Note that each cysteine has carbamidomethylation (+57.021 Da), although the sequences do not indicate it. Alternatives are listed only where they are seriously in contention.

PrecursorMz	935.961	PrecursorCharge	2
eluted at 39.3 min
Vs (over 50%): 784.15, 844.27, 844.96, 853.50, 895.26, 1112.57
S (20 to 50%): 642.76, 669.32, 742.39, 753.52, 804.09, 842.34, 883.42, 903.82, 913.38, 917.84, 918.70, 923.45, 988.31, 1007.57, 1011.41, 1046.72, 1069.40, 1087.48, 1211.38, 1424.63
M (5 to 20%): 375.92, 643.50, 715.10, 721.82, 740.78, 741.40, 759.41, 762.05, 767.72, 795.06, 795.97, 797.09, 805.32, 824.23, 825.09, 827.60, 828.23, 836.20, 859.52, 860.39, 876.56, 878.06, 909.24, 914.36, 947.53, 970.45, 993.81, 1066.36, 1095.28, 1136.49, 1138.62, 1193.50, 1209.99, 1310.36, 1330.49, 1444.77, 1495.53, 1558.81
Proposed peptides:
* EAFVNVVTAGVDKNNM(+15.99)F: very high
Elemental formula: C82H127N21O27S; Share of listed intensity explained: 45%; Bonds covered: 12 of 16; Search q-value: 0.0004; Measured neutral mass: 1869.907 Da; Residues the ladder does not order: E1-V4, A9-G10
Assigned peaks: y5 (669.32); b7-H2O (741.40); b7-NH3 (742.39); b7 (759.41); y6 (784.15); b8-H2O (842.34); b16++ (853.50); y7 (883.42); b9-H2O (913.38); b10-H2O (970.45); b10 (988.31); y9 (1011.41); b11-H2O (1069.40); b11 (1087.48); y10 (1112.57); y11-H2O (1193.50); y11 (1211.38); y12 (1310.36); b13 (1330.49); y13 (1424.63); b14 (1444.77); b15 (1558.81)

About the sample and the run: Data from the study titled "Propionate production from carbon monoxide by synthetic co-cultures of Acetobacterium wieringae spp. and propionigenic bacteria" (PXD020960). Organisms in this study: Acetobacterium wieringae and Anaerotignum neopropionicum DSM 3847. Conditions of this sample: strain: Acetobacterium wieringae strain JM + Anaerotignum neopropionicum DSM 3847; material: cell pellet; treatment: carbon monoxide with 20 mM acetate; medium: basal medium with 1 mM formate, 0.1 g/L yeast extract, 20 mM acetate, CO/N2/CO2 (50:30:20) headspace; time: day 15; extract: SDS lysate, in-gel trypsin digest; fraction: gel slice 3. The protein sample was treated with trypsin for digestion. Fragment spectra were generated by CID and measured on LTQ Orbitrap. Low-resolution MS/MS; allow 0.5 m/z on fragment masses.